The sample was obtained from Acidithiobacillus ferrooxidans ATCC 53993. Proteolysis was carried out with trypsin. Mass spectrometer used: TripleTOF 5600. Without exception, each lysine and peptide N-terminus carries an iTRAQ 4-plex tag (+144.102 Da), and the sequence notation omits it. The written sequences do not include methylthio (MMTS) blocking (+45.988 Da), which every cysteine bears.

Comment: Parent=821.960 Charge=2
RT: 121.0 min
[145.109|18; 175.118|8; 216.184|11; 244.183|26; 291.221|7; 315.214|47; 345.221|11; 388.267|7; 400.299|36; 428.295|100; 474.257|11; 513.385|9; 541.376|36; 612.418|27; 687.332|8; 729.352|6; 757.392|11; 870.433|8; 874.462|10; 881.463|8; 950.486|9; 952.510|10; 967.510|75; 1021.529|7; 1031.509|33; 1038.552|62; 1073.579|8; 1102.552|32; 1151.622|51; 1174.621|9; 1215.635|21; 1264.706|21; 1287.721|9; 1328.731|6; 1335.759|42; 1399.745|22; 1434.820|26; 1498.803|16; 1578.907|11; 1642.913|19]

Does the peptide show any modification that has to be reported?
Reportable modification: yes; oxidation on M9.

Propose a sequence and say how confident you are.
#1 VALIAPIAM(ox)EEGLR - 0.99

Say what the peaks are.
cleaved tag = 145.109, y1 = 175.118, a1 = 216.184, b2 = 315.214, y3 = 345.221, a3 = 400.299, b3 = 428.295, a4 = 513.385, b4 = 541.376, b5 = 612.418, y9-CH4SO = 967.510, y9 = 1031.509, y10-CH4SO = 1038.552, y10 = 1102.552, y11 = 1215.635, y12 = 1328.731, y13-CH4SO = 1335.759, y13 = 1399.745